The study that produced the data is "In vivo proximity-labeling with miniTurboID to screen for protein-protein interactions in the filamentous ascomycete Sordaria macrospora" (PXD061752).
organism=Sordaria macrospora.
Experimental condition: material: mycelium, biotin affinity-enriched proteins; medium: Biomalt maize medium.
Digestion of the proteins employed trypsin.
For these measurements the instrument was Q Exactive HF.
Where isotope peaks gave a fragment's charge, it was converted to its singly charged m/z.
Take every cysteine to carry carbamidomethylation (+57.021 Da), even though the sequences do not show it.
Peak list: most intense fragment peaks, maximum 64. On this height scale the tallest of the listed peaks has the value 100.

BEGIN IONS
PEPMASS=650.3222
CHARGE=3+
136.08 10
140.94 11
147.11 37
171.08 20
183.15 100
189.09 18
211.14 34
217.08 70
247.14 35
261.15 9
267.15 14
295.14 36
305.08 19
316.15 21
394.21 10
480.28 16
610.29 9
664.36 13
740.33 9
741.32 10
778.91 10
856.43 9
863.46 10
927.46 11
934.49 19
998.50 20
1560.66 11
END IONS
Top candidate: TDVFFMPIAAQM(+15.99)TYGIK (very strong, 99%)
Modifications: oxidation on M12 | Calculated monoisotopic mass: 1947.9474 Da | Precursor mass error: -1.4 ppm | Source protein: Elongation factor 1-alpha (SMACR_03426, A0A8S8ZCE2) | Protein positions: 481-497 | Neutral mass: 1947.945 Da
Fragment annotation: [(217.08, "b2"), (147.11, "y1"), (316.15, "b3"), (998.50, "y9"), (189.09, "a2"), (480.28, "y4"), (664.36, "y6-CH4SO"), (927.46, "y8"), (394.21, "int. VFF"), (741.32, "b6"), (136.08, "imm(Y)"), (863.46, "y8-CH4SO"), (856.43, "y7"), (610.29, "b5")]